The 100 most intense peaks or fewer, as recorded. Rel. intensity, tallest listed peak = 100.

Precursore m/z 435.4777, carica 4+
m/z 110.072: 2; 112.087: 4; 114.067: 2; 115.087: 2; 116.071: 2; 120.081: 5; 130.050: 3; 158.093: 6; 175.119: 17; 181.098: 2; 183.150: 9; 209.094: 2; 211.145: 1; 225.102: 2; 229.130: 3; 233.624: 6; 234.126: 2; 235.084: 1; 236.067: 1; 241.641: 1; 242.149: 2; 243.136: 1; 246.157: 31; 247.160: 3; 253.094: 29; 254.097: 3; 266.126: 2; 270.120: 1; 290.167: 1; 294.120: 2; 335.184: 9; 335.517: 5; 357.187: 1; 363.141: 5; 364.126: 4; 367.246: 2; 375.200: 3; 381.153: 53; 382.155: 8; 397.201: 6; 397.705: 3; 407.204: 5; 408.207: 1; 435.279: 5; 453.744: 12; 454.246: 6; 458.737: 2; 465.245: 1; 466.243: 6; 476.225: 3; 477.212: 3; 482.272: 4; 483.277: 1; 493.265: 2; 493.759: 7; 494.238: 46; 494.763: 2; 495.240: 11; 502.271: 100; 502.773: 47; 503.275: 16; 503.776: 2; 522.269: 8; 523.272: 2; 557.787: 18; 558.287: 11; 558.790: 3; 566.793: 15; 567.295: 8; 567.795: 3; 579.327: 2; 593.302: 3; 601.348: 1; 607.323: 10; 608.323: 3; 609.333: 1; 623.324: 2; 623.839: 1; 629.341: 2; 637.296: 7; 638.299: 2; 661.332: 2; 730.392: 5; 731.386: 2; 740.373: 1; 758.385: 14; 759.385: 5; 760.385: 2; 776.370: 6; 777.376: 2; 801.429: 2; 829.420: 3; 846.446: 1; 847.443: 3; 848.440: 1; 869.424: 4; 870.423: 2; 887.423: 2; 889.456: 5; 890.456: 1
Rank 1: DHQLLEPIRDFEAR, probability 99%
Formula: C76H119N23O24
Theoretical neutral mass: 1737.8798 Da
Precursor error: +1.1 ppm
Cleavages seen: 12 of 13
Protein's organism: Homo sapiens
Residues whose order the peaks leave open: D1-H2
Annotation:
  110.072 H immonium
  112.087 R-17 immonium
  120.081 F immonium
  158.093 y1-17
  175.119 y1
  183.150 PI-28 internal
  211.145 PI internal
  225.102 a2
  229.130 y2-17
  235.084 b2-18
  242.149 QL internal
  243.136 LE internal
  246.157 y2
  247.160 y2+i
  253.094 b2
  254.097 b2+i
  266.126 HQ internal
  335.184 y8^3
  335.517 y8^3+i
  357.187 y3-18
  363.141 b3-18
  364.126 b3-17
  367.246 PIR internal
  375.200 y3
  381.153 b3
  382.155 b3+i
  397.201 y6^2
  397.705 y6^2+i
  453.744 y7^2
  454.246 y7^2+i
  465.245 b8-17^2
  466.243 a4
  476.225 b4-18
  477.212 b4-17
  482.272 PIRD internal
  483.277 PIRD internal+i
  493.265 y8-18^2
  493.759 y8-17^2
  494.238 b4
  495.240 b4+i
  502.271 y8^2
  502.773 y8^2+i
  503.275 y8^2+2i
  503.776 y8^2+3i
  522.269 y4
  523.272 y4+i
  557.787 y9-18^2
  558.287 y9-18^2+i
  558.790 y9-18^2+2i
  566.793 y9^2
  567.295 y9^2+i
  567.795 y9^2+2i
  579.327 a5
  607.323 b5
  608.323 b5+i
  629.341 PIRDF internal
  637.296 y5
  638.299 y5+i
  758.385 PIRDFE internal
  759.385 PIRDFE internal+i
  760.385 PIRDFE internal+2i
  776.370 y6-17
  777.376 y6-17+i
  889.456 y7-17
  890.456 y7-17+i

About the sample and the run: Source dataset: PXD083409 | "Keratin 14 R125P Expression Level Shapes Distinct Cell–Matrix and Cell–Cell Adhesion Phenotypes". organism=Homo sapiens. Sample conditions: material: integrin adhesion complexes from keratinocytes; time: 72 h culture; extract: DTBP-crosslinked integrin adhesion complex isolation, in-gel trypsin digestion. The digestion used trypsin. Instrument used: Q Exactive HF.